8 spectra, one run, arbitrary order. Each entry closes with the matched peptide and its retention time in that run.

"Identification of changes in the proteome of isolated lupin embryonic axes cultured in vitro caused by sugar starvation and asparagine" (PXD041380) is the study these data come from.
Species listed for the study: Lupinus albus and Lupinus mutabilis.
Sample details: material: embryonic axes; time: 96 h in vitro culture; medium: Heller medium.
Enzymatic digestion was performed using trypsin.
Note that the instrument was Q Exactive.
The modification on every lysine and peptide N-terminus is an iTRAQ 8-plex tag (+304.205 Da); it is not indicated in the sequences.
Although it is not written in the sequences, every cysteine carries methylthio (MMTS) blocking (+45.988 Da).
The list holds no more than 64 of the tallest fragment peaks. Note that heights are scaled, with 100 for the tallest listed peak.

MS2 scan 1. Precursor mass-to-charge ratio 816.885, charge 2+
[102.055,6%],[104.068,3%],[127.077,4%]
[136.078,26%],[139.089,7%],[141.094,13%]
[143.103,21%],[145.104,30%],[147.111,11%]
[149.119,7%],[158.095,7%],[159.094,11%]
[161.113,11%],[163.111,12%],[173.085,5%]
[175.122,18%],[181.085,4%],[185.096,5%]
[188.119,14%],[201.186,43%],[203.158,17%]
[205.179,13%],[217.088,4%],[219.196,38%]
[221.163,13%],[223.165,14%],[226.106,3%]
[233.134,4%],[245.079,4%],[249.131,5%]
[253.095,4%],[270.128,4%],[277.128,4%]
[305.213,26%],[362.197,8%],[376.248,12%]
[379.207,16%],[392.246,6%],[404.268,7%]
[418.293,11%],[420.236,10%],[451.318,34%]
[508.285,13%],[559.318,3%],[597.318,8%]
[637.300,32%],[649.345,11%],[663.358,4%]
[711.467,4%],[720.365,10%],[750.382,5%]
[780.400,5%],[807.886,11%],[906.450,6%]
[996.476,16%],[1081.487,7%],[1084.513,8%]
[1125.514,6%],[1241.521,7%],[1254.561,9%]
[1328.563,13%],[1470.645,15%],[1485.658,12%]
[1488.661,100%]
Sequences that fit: {"SAWMTDEEFGR": 0.99}
Annotation:
* 175.12 = y1 +R
* 379.21 = y3 +FG
* 637.30 = y5 +EE
* 1241.52 = y10
* 392.25 = b1 +S
* 780.40 = b4 +AWM
* 996.48 = b6 +TD
* 1125.51 = b7 +E
* 1254.56 = b8 +E
* 158.10 = y1-NH3
* 807.89 = precursor-H2O^2+
* 102.06 = Imm-E
* 159.09 = Imm-W
* 305.21 = cleaved tag
Retention time: 77.7 min

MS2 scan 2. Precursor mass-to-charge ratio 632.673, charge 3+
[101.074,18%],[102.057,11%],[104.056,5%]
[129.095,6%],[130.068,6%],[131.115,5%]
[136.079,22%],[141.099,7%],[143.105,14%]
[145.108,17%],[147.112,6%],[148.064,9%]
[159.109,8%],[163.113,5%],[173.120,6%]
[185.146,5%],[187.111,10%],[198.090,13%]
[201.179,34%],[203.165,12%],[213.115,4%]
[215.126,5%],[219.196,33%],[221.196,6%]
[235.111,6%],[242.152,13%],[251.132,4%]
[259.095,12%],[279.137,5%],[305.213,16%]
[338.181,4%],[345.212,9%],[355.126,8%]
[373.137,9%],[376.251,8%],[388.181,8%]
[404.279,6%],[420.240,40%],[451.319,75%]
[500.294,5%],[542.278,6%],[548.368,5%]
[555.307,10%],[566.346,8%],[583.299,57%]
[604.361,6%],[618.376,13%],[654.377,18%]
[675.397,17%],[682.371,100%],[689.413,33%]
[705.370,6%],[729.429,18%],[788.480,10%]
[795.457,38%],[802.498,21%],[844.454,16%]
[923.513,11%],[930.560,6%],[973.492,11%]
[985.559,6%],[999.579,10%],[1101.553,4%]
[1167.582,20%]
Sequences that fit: {"DYVIQEDFMK": 0.99}
Annotation:
* 451.32 = y1 +K
* 729.43 = y3 +FM
* 844.45 = y4 +D
* 973.49 = y5 +E
* 1101.55 = y6 +Q
* 420.24 = b1 +D
* 583.30 = b2 +Y
* 682.37 = b3 +V
* 795.46 = b4 +I
* 923.51 = b5 +Q
* 1167.58 = b7 +ED
* 542.28 = y6-H2O^2+
* 555.31 = a2
* 654.38 = a3
* 242.15 = internal IQ
* 355.13 = internal QED-H2O
* 373.14 = internal QED
* 305.21 = cleaved tag
Retention time: 94.9 min

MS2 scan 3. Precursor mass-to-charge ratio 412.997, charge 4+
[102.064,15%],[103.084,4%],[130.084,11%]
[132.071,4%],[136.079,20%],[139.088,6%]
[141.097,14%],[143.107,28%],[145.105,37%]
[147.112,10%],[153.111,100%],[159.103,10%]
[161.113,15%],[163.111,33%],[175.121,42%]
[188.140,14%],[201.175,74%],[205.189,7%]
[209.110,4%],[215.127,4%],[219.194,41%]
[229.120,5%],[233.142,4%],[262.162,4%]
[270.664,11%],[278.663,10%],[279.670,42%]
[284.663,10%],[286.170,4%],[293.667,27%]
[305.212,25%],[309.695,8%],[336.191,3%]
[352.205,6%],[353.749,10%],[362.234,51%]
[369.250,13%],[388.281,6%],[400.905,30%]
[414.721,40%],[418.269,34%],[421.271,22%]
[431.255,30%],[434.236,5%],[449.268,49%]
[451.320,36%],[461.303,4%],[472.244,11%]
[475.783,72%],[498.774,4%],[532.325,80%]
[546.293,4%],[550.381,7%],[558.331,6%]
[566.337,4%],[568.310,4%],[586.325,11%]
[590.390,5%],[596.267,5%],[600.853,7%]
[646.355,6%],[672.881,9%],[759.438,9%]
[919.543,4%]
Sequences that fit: {"GSHLDEVKR": 0.99}
Annotation:
* 175.12 = y1 +R
* 353.75 = y3^2+ +VK
* 418.27 = y4^2+ +E
* 475.78 = y5^2+ +D
* 532.33 = y6^2+ +L
* 600.85 = y7^2+ +H
* 400.91 = y7^3+
* 362.23 = b1 +G
* 449.27 = b2 +S
* 586.33 = b3 +H
* 293.67 = b3^2+
* 472.24 = b6^2+ +LDE
* 590.39 = y2-NH3
* 431.26 = b2-H2O
* 568.31 = b3-H2O
* 284.66 = b3-H2O^2+
* 421.27 = a2
* 558.33 = a3
* 229.12 = internal LD
* 305.21 = cleaved tag
Retention time: 22.7 min

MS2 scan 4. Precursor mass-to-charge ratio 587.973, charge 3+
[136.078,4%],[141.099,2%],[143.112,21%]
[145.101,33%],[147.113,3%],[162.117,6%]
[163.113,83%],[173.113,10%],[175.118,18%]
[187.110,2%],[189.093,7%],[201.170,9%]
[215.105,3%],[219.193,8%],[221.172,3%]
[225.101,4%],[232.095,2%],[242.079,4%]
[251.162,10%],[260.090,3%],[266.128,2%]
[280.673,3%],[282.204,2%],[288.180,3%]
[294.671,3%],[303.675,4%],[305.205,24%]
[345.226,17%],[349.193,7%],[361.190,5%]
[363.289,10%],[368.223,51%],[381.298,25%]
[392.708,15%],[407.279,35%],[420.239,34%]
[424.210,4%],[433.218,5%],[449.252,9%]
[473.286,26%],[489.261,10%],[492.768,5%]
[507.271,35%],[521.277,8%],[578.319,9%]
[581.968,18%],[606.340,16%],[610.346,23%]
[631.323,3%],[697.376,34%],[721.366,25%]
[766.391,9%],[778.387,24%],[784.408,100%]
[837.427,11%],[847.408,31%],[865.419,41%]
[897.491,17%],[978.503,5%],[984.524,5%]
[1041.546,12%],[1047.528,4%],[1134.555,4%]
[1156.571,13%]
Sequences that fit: {"DSVDGSISSHQGIR": 0.99}
Annotation:
* 175.12 = y1 +R
* 345.23 = y3 +GI
* 173.11 = y3^2+
* 473.29 = y4 +Q
* 610.35 = y5 +H
* 697.38 = y6 +S
* 349.19 = y6^2+
* 784.41 = y7 +S
* 392.71 = y7^2+
* 897.49 = y8 +I
* 449.25 = y8^2+
* 984.52 = y9 +S
* 492.77 = y9^2+
* 1041.55 = y10 +G
* 521.28 = y10^2+
* 1156.57 = y11 +D
* 420.24 = b1 +D
* 507.27 = b2 +S
* 606.34 = b3 +V
* 721.37 = b4 +D
* 778.39 = b5 +G
* 865.42 = b6 +S
* 978.50 = b7 +I
* 766.39 = y7-H2O
* 489.26 = b2-H2O
* 847.41 = b6-H2O
* 1047.53 = b8-H2O
* 1134.56 = b9-H2O
* 837.43 = a6
* 581.97 = precursor-H2O^3+
* 215.11 = internal VD
* 225.10 = internal SH
* 242.08 = internal DGS-H2O
* 260.09 = internal DGS
Retention time: 4.2 min

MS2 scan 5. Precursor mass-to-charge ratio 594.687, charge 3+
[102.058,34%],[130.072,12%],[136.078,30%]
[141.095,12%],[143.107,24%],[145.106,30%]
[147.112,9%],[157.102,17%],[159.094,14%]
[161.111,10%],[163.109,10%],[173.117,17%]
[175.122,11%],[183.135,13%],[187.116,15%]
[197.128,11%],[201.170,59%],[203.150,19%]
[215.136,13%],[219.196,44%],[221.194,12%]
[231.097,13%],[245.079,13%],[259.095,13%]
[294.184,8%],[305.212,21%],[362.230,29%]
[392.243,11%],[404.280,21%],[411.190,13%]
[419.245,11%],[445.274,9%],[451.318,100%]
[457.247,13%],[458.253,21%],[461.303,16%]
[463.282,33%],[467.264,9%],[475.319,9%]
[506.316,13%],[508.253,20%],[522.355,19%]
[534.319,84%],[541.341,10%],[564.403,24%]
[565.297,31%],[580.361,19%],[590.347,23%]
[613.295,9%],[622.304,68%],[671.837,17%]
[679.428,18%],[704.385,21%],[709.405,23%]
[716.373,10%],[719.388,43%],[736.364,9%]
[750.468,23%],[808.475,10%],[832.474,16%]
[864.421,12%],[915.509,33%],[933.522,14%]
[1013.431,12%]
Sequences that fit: {"GVEELTVADIK": 0.99}
Annotation:
* 451.32 = y1 +K
* 564.40 = y2 +I
* 679.43 = y3 +D
* 750.47 = y4 +A
* 461.30 = b2 +GV
* 590.35 = b3 +E
* 719.39 = b4 +E
* 832.47 = b5 +L
* 933.52 = b6 +T
* 915.51 = b6-H2O
* 305.21 = cleaved tag
Retention time: 86.5 min

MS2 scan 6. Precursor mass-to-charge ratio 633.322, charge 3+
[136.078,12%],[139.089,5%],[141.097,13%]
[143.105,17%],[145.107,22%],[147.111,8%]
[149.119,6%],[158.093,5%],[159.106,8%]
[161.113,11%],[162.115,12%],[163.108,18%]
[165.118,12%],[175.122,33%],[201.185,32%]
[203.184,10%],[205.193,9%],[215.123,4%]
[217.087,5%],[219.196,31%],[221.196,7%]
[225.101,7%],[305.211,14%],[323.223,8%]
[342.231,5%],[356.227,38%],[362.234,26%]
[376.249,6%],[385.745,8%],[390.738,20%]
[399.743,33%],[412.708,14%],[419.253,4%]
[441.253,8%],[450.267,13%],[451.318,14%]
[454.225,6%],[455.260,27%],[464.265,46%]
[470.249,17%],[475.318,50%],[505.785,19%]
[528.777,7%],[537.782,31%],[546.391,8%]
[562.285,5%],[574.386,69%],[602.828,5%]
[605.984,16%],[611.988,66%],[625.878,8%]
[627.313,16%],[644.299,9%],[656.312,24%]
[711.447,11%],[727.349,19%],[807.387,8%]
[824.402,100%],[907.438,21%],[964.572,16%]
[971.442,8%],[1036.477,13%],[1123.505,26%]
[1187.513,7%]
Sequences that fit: {"GIVHSEM[+15.9949]PAGEGTHR": 0.99}
Annotation:
* 175.12 = y1 +R
* 470.25 = y4 +GTH
* 656.31 = y6 +GE
* 727.35 = y7 +A
* 824.40 = y8 +P
* 412.71 = y8^2+
* 971.44 = y9 +M[+15.9949]
* 1187.51 = y11 +SE
* 362.23 = b1 +G
* 475.32 = b2 +I
* 574.39 = b3 +V
* 711.45 = b4 +H
* 356.23 = b4^2+
* 399.74 = b5^2+ +S
* 464.27 = b6^2+ +E
* 537.78 = b7^2+ +M[+15.9949]
* 158.09 = y1-NH3
* 907.44 = y9-CH4SO
* 1036.48 = y10-CH4SO
* 390.74 = b5-H2O^2+
* 455.26 = b6-H2O^2+
* 528.78 = b7-H2O^2+
* 546.39 = a3
* 611.99 = precursor-CH4SO^3+
* 627.31 = precursor-H2O^3+
* 225.10 = internal HS
* 305.21 = cleaved tag
Retention time: 22.2 min

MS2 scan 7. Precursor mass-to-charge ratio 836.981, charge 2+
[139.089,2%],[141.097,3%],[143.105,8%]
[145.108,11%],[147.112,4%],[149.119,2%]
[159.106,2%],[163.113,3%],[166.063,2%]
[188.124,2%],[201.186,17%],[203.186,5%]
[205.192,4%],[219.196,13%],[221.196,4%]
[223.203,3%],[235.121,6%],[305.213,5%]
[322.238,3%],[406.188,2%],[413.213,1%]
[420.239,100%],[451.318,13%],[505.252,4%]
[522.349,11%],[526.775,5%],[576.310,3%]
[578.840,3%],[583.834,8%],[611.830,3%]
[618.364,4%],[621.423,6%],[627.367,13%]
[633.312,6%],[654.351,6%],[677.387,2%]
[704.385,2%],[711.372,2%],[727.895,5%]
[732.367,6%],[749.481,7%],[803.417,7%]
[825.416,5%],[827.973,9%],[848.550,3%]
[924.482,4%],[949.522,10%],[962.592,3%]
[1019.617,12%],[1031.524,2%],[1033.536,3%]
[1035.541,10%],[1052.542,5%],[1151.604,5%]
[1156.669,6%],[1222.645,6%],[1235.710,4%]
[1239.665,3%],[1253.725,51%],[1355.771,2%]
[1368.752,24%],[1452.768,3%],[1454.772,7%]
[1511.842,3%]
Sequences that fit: {"DPHGNVQVAK": 0.99}
Annotation:
* 451.32 = y1 +K
* 621.42 = y3 +VA
* 749.48 = y4 +Q
* 848.55 = y5 +V
* 962.59 = y6 +N
* 1019.62 = y7 +G
* 1156.67 = y8 +H
* 578.84 = y8^2+
* 1253.73 = y9 +P
* 627.37 = y9^2+
* 420.24 = b1 +D
* 654.35 = b3 +PH
* 711.37 = b4 +G
* 825.42 = b5 +N
* 413.21 = b5^2+
* 924.48 = b6 +V
* 1052.54 = b7 +Q
* 526.78 = b7^2+
* 1151.60 = b8 +V
* 576.31 = b8^2+
* 1222.65 = b9 +A
* 611.83 = b9^2+
* 827.97 = precursor-H2O^2+
* 505.25 = internal PHGNV
* 633.31 = internal PHGNVQ
* 305.21 = cleaved tag
Retention time: 25.6 min

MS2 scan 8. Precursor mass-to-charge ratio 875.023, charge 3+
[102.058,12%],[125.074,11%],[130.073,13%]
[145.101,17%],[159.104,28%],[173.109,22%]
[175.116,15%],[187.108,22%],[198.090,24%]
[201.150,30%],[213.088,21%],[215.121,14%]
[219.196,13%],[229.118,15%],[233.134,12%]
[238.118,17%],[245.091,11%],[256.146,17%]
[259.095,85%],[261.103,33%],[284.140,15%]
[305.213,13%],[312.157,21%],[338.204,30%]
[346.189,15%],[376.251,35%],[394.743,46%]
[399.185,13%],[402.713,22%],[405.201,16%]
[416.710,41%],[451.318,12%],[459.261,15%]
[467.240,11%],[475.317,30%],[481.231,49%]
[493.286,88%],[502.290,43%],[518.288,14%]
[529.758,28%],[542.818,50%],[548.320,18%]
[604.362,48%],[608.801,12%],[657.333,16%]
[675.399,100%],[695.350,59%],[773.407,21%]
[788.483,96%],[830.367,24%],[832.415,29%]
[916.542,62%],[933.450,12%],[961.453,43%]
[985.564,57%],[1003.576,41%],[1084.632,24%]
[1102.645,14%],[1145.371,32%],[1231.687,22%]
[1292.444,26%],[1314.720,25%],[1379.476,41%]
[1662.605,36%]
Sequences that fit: {"STSDHEPWSFGEECEEVCR": 0.99}
Annotation:
* 175.12 = y1 +R
* 1145.37 = y9
* 1292.44 = y10 +F
* 1379.48 = y11 +S
* 1662.61 = y13 +PW
* 493.29 = b2 +ST
* 695.35 = b4 +SD
* 832.42 = b5 +H
* 416.71 = b5^2+
* 961.45 = b6 +E
* 481.23 = b6^2+
* 529.76 = b7^2+ +P
* 305.21 = cleaved tag
Retention time: 139.8 min